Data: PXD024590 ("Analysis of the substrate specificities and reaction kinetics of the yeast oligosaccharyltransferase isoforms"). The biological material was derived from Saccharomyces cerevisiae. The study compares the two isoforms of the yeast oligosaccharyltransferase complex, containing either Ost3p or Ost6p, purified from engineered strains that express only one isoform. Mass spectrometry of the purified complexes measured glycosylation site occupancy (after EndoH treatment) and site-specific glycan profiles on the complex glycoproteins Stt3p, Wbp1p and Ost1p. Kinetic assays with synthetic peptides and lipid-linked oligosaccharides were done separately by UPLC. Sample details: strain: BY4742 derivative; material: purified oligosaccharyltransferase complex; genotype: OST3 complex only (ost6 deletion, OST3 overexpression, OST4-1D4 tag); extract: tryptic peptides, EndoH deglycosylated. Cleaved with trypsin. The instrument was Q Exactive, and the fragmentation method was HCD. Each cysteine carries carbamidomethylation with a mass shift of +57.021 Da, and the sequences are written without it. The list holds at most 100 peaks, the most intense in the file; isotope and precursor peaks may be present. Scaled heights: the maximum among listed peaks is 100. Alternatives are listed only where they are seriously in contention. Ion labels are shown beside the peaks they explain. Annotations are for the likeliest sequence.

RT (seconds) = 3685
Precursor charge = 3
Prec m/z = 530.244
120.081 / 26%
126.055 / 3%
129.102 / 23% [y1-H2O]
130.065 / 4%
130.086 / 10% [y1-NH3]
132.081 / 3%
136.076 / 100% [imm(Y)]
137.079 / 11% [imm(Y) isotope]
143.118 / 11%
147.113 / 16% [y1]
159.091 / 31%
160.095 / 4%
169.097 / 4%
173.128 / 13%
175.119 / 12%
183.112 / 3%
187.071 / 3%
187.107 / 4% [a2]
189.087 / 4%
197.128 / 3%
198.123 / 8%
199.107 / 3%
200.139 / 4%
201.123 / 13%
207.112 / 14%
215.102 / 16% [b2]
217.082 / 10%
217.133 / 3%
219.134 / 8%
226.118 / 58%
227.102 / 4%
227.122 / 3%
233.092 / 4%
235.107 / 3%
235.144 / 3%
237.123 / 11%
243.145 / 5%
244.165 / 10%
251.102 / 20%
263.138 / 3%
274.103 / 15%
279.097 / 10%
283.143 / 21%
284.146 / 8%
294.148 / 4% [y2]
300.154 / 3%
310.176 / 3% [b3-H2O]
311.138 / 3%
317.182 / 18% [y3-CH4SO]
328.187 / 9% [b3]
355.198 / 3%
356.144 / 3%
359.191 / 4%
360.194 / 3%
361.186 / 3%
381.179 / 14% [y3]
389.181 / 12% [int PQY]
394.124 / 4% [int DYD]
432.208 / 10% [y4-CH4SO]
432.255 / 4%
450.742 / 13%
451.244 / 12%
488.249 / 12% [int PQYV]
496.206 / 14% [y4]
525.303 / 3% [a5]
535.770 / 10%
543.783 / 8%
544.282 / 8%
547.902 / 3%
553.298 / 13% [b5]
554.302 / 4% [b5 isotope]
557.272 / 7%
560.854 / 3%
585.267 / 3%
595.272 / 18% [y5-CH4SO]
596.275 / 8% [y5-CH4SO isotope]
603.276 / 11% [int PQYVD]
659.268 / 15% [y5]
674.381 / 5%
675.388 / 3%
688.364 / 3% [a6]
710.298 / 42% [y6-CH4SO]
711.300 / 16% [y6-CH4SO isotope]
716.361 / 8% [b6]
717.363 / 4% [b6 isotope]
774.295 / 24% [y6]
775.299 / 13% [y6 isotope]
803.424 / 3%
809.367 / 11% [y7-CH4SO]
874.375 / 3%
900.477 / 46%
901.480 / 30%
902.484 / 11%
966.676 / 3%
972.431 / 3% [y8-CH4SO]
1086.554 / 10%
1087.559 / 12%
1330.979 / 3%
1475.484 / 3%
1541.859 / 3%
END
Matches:
- VDLPQYVDYDSM(ox)K (0.99)
Modifications: oxidation on M12
Formula: C70H105N15O25S
Calculated monoisotopic mass: 1587.7127 Da
Bonds covered: 10 of 12
Measured neutral mass: 1587.710 Da